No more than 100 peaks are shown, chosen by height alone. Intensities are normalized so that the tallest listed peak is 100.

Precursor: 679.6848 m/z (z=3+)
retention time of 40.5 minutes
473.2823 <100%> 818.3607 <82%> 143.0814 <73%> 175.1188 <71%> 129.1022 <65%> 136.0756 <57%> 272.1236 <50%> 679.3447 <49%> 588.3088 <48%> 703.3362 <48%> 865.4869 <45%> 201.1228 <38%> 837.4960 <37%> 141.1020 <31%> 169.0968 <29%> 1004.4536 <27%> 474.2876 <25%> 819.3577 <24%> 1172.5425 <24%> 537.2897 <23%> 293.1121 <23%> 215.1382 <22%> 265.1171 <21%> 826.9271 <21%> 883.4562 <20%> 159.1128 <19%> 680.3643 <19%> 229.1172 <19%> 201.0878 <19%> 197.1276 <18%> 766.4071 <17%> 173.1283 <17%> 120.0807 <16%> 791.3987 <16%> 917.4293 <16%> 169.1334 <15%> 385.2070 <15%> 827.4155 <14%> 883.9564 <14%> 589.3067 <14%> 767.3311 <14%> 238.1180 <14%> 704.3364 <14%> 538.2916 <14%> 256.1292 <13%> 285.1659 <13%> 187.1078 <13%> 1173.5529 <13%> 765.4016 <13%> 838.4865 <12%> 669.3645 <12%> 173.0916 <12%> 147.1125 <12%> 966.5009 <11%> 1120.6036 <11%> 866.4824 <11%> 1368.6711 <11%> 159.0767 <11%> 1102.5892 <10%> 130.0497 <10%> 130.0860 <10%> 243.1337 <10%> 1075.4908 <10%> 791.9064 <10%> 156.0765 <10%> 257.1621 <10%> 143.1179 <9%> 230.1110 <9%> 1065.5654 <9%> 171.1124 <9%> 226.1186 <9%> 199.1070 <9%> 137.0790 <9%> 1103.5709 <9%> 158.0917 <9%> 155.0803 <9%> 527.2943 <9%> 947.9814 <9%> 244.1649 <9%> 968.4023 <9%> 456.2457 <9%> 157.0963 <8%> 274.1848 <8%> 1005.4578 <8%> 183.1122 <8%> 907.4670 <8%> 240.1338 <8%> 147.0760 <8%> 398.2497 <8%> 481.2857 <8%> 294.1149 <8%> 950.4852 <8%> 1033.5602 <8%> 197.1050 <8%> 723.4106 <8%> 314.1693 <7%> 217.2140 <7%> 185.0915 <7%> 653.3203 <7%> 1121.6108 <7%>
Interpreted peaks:
- y1 +R, 175.12
- y2 +V, 274.18
- y5 +GAA, 473.28
- y6 +D, 588.31
- y7 +D, 703.34
- y8 +D, 818.36
- y9 +V, 917.43
- y10 +S, 1004.45
- y11 +A, 1075.49
- y12 +P, 1172.54
- y14 +PV, 1368.67
- y16++ +GR, 791.40
- y17++ +A, 826.93
- y18++ +L, 883.46
- y18+++, 589.31
- y19++ +E, 947.98
- b2 +AA, 143.08
- b3 +E, 272.12
- b4 +L, 385.21
- b5 +A, 456.25
- b7 +GR, 669.36
- b8 +P, 766.41
- b9 +V, 865.49
- b12 +PAS, 1120.60
- y1-NH3, 158.09
- y2-NH3, 257.16
- y4-H2O, 398.25
- b12-H2O, 1102.59
- b12-NH3, 1103.57
- a9, 837.50
- int. PA-CO, 141.10
- int. AV-CO, 143.12
- int. AS, 159.08
- int. SV-CO, 159.11
- int. PA, 169.10
- int. PV-CO, 169.13
- int. AV, 171.11
- int. AE-CO, 173.09
- int. SV, 187.11
- int. PV, 197.13
- int. AE, 201.09
- int. EL-CO, 215.14
- int. PAS-H2O, 238.12
- int. EL, 243.13
- int. PAS, 256.13
- int. AGR, 285.17
- int. AEL, 314.17
- y5 isotope, 474.29
- y7 isotope, 704.34
- y16++ isotope, 791.91
- y8 isotope, 819.36
- b9 isotope, 866.48
- y18++ isotope, 883.96
- y10 isotope, 1005.46
- b12 isotope, 1121.61
- y12 isotope, 1173.55
Leading candidate: AAELAGRPVPASVDDDGAAVR
Confidence: firm, 99%
Modifications: none
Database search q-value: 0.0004
From protein: Actin cytoskeleton-regulatory complex protein pan1 (pan1, Q4WG58)
Location: 792-812
Observed mass: 2036.033 Da
Order not fixed by the main ion series: G6-R7, G17-A19

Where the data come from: The sample: material: conidial surface peptides (trypsin shaving); medium: potato dextrose agar. Digestion of the proteins employed trypsin. Acquired on Q Exactive HF.